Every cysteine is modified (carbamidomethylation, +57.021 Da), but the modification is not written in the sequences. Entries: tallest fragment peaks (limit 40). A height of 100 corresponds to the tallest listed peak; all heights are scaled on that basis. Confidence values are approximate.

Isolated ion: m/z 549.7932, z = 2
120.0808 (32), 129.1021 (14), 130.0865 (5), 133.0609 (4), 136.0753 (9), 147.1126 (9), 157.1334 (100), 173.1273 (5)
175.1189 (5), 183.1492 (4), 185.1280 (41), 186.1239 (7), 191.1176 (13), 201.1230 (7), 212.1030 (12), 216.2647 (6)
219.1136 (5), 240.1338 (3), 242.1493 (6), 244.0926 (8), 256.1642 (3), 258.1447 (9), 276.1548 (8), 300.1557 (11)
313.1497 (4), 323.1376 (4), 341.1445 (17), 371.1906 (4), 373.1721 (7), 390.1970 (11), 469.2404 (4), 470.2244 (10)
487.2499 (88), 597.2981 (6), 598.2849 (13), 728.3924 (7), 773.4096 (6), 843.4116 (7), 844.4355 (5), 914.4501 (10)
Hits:
#1 ALADLQPNEK | very high
Mods: none | Formula: C47H79N13O17 | Calculated monoisotopic mass: 1097.5717 Da | Order not fixed by the main ion series: A1-L2, L5-Q6
Peak annotations:
- 129.1021: y1-H2O
- 130.0865: y1-NH3
- 147.1126: y1
- 157.1334: a2
- 185.1280: b2
- 212.1030: PN internal
- 242.1493: LQ internal
- 244.0926: NE internal
- 256.1642: b3
- 258.1447: y2-H2O
- 276.1548: y2
- 300.1557: LAD internal
- 341.1445: PNE internal
- 371.1906: b4
- 373.1721: y3-NH3
- 390.1970: y3
- 469.2404: y4-H2O
- 470.2244: y4-NH3
- 487.2499: y4
- 597.2981: y5-H2O
- 598.2849: y5-NH3
- 728.3924: y6
- 843.4116: y7
- 914.4501: y8

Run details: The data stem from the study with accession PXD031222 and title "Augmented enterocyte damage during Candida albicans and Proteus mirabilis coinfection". Species in the dataset: Candida albicans and Proteus mirabilis HI4320. Experimental condition: strain: HI4320; medium: KBM cell culture medium; treatment: none (unconditioned medium); time: 5 h. Protein cleavage by trypsin. The instrument used was Q Exactive HF.